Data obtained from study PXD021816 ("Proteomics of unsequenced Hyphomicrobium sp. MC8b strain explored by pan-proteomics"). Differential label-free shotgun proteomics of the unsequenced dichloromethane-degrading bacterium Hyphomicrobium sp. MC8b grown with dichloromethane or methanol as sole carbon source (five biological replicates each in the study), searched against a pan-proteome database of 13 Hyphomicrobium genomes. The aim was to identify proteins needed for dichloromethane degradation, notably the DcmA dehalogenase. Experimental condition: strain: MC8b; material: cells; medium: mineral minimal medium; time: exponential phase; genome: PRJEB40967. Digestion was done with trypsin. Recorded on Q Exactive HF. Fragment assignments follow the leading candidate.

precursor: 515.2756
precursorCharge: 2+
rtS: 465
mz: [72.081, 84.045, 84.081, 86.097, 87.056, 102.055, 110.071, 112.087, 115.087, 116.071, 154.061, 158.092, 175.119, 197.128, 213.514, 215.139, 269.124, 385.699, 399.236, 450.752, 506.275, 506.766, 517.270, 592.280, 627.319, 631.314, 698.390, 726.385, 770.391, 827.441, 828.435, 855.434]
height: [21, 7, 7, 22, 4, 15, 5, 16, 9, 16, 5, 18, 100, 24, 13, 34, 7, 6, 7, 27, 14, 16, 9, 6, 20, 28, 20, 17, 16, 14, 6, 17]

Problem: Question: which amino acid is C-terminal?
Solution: Arginine (R).

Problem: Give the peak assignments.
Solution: {"y1": 175.119, "a2": 215.139, "y5": 631.314, "y7^2": 450.752, "L/I immonium": 86.097, "V immonium": 72.081, "a6": 698.390, "b5": 627.319, "y1-NH3": 158.092, "b7": 855.434, "b6": 726.385, "R-NH3 immonium": 112.087, "prec-NH3^2": 506.766, "y6-NH3": 770.391, "a1": 102.055, "prec-H2O^2": 506.275, "y4": 517.270, "b3": 399.236, "E-H2O immonium": 84.045, "y6-NH3^2": 385.699, "N immonium": 87.056}

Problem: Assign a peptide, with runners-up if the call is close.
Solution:
* ELRNNVER: 0.99

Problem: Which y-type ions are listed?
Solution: y1, y4, y5 and y7.

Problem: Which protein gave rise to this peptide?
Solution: Two-component system, NtrC family, nitrogen regulation response regulator NtrX (SAMN04488557_4015, A0A1I7NWG6, Hyphomicrobium facile), residues 358 to 365; the same sequence is also encoded elsewhere (other genes: 1).